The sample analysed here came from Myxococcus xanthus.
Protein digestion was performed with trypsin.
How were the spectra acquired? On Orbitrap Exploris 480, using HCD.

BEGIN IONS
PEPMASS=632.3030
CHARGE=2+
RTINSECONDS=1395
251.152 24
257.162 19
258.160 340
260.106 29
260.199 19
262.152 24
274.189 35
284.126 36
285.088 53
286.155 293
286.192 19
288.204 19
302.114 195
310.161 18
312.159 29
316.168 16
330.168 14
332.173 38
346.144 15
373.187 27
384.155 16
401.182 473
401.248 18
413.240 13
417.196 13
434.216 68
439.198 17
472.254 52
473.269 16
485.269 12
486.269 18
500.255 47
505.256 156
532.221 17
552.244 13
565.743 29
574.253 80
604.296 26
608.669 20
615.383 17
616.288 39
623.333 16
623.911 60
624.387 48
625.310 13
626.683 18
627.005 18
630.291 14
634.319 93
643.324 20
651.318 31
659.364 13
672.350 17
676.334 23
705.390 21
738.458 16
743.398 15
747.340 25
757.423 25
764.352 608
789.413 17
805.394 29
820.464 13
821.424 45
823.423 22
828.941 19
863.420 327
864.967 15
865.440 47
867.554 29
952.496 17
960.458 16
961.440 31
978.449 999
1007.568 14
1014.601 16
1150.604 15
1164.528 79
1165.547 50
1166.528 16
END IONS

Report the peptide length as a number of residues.
The peptide is 10 residues long.

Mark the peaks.
257.162 -> y2-NH3, 258.160 -> a2, 260.106 -> int(MQ), 274.189 -> y2, 286.155 -> b2, 302.114 -> int(WD), 346.144 -> int(DVM), 373.187 -> a3, 401.182 -> b3, 417.196 -> y3-NH3, 434.216 -> y3, 472.254 -> a4, 500.255 -> b4, 505.256 -> y4, 532.221 -> int(WDVM), 574.253 -> y9-NH3 2+, 616.288 -> y5-NH3, 764.352 -> y6, 863.420 -> y7, 978.449 -> y8, 1164.528 -> y9

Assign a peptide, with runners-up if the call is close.
VWDVMQAC[Carbamidomethyl]VR (almost certain)

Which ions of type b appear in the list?
b2, b3 and b4.

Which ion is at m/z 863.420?
The ion observed at m/z 863.420 is y7. It represents the last 7 residues (VMQACVR), charge 1+.